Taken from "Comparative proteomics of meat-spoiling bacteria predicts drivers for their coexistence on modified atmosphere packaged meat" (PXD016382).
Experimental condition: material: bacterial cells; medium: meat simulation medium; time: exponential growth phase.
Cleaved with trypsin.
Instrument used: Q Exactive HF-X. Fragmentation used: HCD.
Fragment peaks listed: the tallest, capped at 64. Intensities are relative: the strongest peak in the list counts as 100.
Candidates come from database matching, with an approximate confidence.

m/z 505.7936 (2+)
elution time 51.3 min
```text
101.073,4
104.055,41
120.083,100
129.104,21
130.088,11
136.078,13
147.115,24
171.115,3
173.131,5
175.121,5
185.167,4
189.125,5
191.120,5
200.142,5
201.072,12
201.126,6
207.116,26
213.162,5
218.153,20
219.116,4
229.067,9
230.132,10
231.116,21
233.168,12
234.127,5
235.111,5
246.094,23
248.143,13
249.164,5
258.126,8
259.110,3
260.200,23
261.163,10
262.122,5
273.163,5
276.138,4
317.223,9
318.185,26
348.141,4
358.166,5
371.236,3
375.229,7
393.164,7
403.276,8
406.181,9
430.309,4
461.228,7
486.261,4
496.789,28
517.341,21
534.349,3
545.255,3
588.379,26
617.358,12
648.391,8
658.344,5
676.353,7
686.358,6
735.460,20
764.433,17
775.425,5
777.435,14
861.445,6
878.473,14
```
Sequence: QFFASLVAK
Reliability: secure
Modified residues: none; Chemical formula: C49H75N11O12; Calculated mass: 1009.5597 Da; Precursor error: +12.8 ppm; Intensity explained: 43%; Measured neutral mass: 1009.573 Da; Order taken from the database: Q1-F2
Interpreted peaks: 147.115 -> y1; 218.153 -> y2; 317.223 -> y3; 430.309 -> y4; 517.341 -> y5; 588.379 -> y6; 276.138 -> b2; 129.104 -> y1-H2O; 130.088 -> y1-NH3; 200.142 -> y2-H2O; 201.126 -> y2-NH3; 258.126 -> b2-H2O; 259.110 -> b2-NH3; 406.181 -> b3-NH3; 676.353 -> b6-H2O; 775.425 -> b7-H2O; 101.073 -> a1; 248.143 -> a2; 496.789 -> precursor-H2O 2+; 371.236 -> ASLV internal; 120.083 -> immonium F
Looks chimeric with: MNFIEDLK/2 at m/z 505.26, with 246.094 -> b2; 260.200 -> y2; 375.229 -> y3; 393.164 -> b3; 617.358 -> y5; 764.433 -> y6; 878.473 -> y7